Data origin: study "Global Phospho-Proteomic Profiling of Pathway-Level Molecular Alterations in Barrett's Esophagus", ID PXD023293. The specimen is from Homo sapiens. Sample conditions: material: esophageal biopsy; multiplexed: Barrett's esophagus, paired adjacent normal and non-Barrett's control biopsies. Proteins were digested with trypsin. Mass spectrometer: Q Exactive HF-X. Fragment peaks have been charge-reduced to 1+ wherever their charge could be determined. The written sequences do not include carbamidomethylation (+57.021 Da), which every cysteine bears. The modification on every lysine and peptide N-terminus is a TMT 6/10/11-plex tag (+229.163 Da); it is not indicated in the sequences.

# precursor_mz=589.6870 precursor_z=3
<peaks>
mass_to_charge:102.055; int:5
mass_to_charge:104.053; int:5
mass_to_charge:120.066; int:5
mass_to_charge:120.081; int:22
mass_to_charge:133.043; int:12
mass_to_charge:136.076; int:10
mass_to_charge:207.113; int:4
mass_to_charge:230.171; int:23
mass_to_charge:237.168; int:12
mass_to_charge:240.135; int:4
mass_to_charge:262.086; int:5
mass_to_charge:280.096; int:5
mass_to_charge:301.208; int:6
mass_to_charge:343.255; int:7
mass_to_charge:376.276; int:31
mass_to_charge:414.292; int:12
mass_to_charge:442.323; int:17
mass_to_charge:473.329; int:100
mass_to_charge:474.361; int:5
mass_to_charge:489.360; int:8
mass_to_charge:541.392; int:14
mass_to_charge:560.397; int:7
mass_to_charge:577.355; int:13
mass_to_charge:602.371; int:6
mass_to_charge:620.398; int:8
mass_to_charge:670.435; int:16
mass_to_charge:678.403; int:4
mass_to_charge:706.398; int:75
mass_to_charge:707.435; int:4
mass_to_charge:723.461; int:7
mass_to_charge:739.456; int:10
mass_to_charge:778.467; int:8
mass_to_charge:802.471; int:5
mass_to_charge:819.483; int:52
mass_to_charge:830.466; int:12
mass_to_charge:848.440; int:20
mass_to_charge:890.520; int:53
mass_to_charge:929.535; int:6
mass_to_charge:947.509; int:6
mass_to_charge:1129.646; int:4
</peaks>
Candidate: AIYELAVASFPK, probability 0.99
Elemental formula: C79[13C]8H137N15[15N]2O21
Error: +0.4 ppm
Intensity explained: 70%
Backbone bonds with an ion: 11 of 11
Order not fixed by the main ion series: none
What each peak is: 102.055 [E immonium]; 120.081 [F immonium]; 136.076 [Y immonium]; 230.171 [tag ion]; 237.168 [y2²⁺]; 301.208 [b1]; 376.276 [y1]; 414.292 [b2]; 473.329 [y2]; 577.355 [b3]; 620.398 [y3]; 678.403 [a4]; 706.398 [b4]; 707.435 [y4]; 778.467 [y5]; 819.483 [b5]; 890.520 [b6]; 1129.646 [b9-H2O]